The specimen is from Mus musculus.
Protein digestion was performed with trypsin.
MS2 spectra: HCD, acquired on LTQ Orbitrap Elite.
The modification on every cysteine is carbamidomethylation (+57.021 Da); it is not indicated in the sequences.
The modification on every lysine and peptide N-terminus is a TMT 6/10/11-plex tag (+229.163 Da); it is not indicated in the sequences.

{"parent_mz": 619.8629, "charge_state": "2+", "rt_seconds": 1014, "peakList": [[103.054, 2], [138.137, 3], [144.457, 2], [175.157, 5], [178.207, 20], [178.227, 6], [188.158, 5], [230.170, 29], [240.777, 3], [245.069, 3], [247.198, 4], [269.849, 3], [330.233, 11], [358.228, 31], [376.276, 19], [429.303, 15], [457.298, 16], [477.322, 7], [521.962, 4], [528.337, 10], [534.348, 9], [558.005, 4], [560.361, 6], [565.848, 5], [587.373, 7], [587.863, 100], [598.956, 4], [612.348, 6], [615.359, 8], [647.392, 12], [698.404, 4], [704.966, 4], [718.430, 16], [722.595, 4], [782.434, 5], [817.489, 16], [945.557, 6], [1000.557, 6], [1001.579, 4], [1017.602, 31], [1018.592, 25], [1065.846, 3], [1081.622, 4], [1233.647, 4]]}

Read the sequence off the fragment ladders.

The neutral mass of the precursor (m/z 619.8629, 2+) is 1237.711 Da.

y series from the C-terminal end, starting value H2O + H+ (19.018):
y1 376.276: +357.258 = K(+229.16)
y2 477.322: +101.046 = T
y 782.434: +305.112 = a gap, not read here
Remainder from the last y ion to MH+: 456.28 = a mass that would fit A + R, or L/I + N, or Q + V, after taking off the terminal +229.16

b ions, from the N-terminus, starting at a proton (1.007):
b1 358.228: +357.221 = Q with the terminal +229.16
b2 457.298: +99.070 = V
b3 528.337: +71.039 = A
b4 615.359: +87.022 = S
MH+ less water exceeds the last b ion by 605.35, corresponding to a gap, not read here

Joining the ladders at b 615.359 and y 477.322: 147.04 = M(+15.99)

For the matched peptide, QVASM[Oxidation]TK, the calculated mass is 1237.711 Da.

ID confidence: almost certain, 99%
Peaks accounted for:
230.170,tag ion
330.233,a1
358.228,b1
376.276,y1
429.303,a2
457.298,b2
477.322,y2
528.337,b3
560.361,y3-CH4SO
587.373,a4
587.863,parent-CH4SO++
615.359,b4
647.392,y4-CH4SO
698.404,b5-CH4SO
718.430,y5-CH4SO
782.434,y5